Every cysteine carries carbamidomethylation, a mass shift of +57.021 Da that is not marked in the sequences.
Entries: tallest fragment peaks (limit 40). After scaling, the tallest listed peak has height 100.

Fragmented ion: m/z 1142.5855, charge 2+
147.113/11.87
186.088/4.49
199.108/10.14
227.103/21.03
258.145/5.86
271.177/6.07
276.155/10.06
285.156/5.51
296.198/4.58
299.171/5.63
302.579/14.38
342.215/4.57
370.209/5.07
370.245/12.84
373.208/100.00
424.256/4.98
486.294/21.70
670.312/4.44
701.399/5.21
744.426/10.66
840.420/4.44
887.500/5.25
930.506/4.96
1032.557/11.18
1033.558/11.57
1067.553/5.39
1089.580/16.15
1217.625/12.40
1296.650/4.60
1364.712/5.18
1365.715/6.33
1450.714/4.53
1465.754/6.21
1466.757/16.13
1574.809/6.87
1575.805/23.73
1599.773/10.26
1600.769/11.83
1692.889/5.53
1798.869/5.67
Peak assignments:
- y1, 147.113
- GAG internal, 186.088
- PE-CO internal, 199.108
- PE internal, 227.103
- y2-H2O, 258.145
- y2, 276.155
- b4, 285.156
- GAGL internal, 299.171
- y3, 373.208
- y4, 486.294
- y6, 744.426
- b9, 840.420
- y7, 930.506
- b11, 1067.553
- y10, 1217.625
- b17, 1798.869
Candidate peptides:
- VGAGLAENQNLSEAWSK[+43.0058]IPEK (uncertain, 40%)
- something unlisted (uncertain, 60%)
Measured neutral mass: 2283.156 Da

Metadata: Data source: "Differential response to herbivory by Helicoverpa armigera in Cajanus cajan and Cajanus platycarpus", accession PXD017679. The sample is from Cajanus cajan. The sample: material: leaf. The peptides result from digestion with trypsin. Acquired on Q Exactive HF.